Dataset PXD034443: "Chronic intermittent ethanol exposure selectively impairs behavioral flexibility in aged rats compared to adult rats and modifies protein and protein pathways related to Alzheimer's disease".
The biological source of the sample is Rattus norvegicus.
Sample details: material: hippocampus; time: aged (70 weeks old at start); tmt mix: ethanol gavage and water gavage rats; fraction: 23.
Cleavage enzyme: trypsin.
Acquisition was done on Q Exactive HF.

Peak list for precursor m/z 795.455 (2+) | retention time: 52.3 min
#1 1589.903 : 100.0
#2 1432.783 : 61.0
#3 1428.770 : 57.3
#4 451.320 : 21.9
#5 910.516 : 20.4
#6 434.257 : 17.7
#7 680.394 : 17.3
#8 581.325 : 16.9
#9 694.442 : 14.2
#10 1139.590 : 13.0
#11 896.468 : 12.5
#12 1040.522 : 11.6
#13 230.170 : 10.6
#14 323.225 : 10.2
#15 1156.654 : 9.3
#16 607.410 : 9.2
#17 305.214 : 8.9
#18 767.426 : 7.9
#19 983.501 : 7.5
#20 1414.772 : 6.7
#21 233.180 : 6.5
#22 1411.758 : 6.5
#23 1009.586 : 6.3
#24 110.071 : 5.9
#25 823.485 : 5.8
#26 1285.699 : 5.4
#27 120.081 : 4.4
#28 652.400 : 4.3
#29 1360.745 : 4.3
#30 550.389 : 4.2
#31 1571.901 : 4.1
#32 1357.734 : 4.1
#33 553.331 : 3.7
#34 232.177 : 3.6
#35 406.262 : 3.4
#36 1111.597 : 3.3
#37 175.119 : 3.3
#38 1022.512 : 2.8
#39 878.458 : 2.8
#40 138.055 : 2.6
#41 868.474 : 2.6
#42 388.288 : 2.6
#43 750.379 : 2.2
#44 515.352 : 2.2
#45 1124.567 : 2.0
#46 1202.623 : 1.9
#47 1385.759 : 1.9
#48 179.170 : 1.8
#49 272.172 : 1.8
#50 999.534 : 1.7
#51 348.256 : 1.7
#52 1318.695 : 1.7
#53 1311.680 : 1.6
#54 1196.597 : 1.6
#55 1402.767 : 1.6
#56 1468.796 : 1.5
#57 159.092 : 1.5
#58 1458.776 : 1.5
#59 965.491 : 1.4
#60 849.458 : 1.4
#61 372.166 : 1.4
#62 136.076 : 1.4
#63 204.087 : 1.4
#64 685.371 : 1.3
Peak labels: y1 +K[TMTpro] 451.320; y2 +V 550.389; y3 +G 607.410; y4 +S 694.442; y5 +E 823.485; y6 +S 910.516; y7 +V 1009.586; y8 +F 1156.654; b1 +[TMTpro]-E 434.257; b2 +F 581.325; b3 +V 680.394; b4 +S 767.426; b5 +E 896.468; b6 +S 983.501; b7 +G 1040.522; b8 +V 1139.590; b5-H2O 878.458; b6-H2O 965.491; b7-H2O 1022.512; a1 406.262; a2 553.331; a3 652.400; a5 868.474; a8 1111.597; precursor 1589.903; imm(F) 120.081; whole tag 305.214
Peptide: [TMTpro]-EFVSESGVK[TMTpro]
Certainty: 99%
Modifications: a TMTpro tag on the N-terminus and a TMTpro tag on K9 | Calculated mass: 1588.8958 Da | Matched intensity: 59% | Backbone bonds with an ion: 8 of 8 | Organism: Rattus norvegicus | Residues the ladder does not order: none